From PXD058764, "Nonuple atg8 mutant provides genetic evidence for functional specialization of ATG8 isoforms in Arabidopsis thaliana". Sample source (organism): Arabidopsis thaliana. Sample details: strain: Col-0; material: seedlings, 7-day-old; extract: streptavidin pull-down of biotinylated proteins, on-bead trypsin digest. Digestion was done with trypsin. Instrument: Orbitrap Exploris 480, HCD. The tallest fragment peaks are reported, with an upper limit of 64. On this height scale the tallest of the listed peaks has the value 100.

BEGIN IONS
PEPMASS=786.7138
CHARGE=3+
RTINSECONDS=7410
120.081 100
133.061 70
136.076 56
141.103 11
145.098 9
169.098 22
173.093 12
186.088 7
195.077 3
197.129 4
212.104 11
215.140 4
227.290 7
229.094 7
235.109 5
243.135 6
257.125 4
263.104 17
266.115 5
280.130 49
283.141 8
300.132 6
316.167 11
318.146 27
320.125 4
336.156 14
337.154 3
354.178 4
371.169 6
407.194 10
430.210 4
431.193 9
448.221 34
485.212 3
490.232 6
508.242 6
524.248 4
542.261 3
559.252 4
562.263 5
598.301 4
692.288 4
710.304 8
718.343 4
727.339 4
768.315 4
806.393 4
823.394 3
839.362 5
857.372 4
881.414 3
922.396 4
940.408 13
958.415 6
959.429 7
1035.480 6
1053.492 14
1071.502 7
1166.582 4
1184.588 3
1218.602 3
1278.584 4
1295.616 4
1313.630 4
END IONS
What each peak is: 133.06 y1, 280.13 y2, 448.22 y4, 562.26 y5, 173.09 b2, 336.16 b3, 407.19 b4, 508.24 b5, 710.30 b7, 857.37 b8, 958.42 b9, 1071.50 b10, 1184.59 b11, 1313.63 b12, 263.10 y2-NH3, 430.21 y4-H2O, 431.19 y4-NH3, 318.15 b3-H2O, 490.23 b5-H2O, 692.29 b7-H2O, 839.36 b8-H2O, 940.41 b9-H2O, 1053.49 b10-H2O, 1166.58 b11-H2O, 1295.62 b12-H2O, 145.10 a2, 141.10 internal PA-CO, 169.10 internal PA, 186.09 internal NA, 197.13 internal TL-H2O, 212.10 internal NP, 215.14 internal TL, 229.09 internal NN, 235.11 internal YA, 243.14 internal LE, 257.13 internal NAA, 283.14 internal ANP, 300.13 internal NNA, 316.17 internal PAF, 354.18 internal AANP, 371.17 internal NNAA, 120.08 immonium F, 136.08 immonium Y
Leading candidate: ATYATSDFTLLELNNAANPAFN (0.99)
Mods: none; Molecular formula: C105H156N26O36; Error: +0.9 ppm; Bond coverage: 14 of 21; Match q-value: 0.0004; From protein: Protease 1 (P15636); Protein's organism: Achromobacter lyticus; Observed mass: 2357.120 Da; Termini: one end was not made by the enzyme; Residues the ladder does not order: A1-T2, S6-D7, L13-A17, P19-A20